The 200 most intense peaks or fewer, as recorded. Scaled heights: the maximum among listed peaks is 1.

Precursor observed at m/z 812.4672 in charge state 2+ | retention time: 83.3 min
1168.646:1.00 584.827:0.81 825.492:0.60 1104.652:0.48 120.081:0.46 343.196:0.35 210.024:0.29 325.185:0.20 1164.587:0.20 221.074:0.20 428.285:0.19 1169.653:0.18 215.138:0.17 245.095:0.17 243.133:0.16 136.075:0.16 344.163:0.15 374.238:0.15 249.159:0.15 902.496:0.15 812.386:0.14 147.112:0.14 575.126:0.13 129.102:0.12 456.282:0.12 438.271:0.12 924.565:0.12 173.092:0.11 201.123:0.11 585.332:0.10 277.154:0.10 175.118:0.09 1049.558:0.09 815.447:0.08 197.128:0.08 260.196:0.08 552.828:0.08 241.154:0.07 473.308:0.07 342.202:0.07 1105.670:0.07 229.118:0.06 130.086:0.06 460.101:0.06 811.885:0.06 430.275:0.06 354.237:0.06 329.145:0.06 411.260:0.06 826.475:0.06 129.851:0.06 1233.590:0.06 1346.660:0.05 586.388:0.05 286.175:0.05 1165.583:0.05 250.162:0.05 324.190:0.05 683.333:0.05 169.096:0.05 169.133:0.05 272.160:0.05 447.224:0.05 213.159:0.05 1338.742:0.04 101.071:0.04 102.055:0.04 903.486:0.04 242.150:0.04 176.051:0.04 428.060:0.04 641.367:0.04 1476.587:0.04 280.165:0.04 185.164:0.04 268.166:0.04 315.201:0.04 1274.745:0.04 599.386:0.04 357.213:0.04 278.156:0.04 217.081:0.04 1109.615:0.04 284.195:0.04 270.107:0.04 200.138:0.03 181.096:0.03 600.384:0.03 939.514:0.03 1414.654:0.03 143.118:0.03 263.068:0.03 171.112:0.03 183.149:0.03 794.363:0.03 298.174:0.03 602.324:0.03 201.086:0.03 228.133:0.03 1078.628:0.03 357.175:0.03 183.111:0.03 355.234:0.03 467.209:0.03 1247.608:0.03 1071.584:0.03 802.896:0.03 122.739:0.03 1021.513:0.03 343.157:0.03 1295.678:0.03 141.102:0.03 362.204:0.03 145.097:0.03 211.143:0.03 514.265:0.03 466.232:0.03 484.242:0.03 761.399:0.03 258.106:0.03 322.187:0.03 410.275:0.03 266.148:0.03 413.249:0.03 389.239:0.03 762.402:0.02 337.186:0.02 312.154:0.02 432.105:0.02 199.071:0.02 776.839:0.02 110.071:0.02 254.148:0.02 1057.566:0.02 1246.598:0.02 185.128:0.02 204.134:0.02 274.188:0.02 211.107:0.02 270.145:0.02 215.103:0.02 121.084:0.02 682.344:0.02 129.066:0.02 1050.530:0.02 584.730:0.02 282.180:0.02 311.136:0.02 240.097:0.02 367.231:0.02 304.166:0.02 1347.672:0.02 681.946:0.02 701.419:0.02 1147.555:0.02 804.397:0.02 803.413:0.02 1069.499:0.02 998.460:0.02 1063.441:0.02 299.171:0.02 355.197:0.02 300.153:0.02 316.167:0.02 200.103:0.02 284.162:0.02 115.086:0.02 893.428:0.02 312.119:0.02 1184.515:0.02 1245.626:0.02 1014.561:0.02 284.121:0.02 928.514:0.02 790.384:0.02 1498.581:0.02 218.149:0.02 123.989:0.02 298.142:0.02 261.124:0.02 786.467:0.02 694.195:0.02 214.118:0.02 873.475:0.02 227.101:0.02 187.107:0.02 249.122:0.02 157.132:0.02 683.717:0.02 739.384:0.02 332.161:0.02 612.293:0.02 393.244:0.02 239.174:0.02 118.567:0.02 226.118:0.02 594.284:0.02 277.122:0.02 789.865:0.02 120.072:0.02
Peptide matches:
- TALGLPM[Oxidation]VPQAVGVVR [0.99]
Modified residues: oxidation on M7 | Molecular formula: C72H126N20O20S | Calculated monoisotopic mass: 1622.9178 Da | Mass error: +1.3 ppm | Matched intensity: 41% | Bonds covered: 10 of 15 | Measured neutral mass: 1622.920 Da
Peak identities: Imm-Q 101.071 | a2 145.097 | b2 173.092 | y1 175.118 | AVG internal 228.133 | ALG internal 242.150 | b3-H2O 268.166 | y2 274.188 | LGL internal 284.195 | b3 286.175 | QAV internal 299.171 | a4 315.201 | b4-H2O 325.185 | b4 343.196 | PM[Oxidation]V internal 344.163 | ALGL internal 355.234 | y8²⁺ 413.249 | a5 428.285 | y4 430.275 | b5-H2O 438.271 | b5 456.282 | y11-CH4SO²⁺ 552.828 | y11²⁺ 584.827 | y11²⁺ isotope 585.332 | y12²⁺ 641.367 | y8 825.492 | y9 924.565 | y10 1071.584 | y11-CH4SO 1104.652 | y11 1168.646 | y11 isotope 1169.653 | y13-CH4SO 1274.745 | y13 1338.742

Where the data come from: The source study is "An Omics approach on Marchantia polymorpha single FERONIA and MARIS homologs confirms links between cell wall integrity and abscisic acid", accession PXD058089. Sample organism: Marchantia polymorpha. The proteins had been digested by trypsin. Tandem mass spectra were obtained on Q Exactive Plus by means of HCD fragmentation.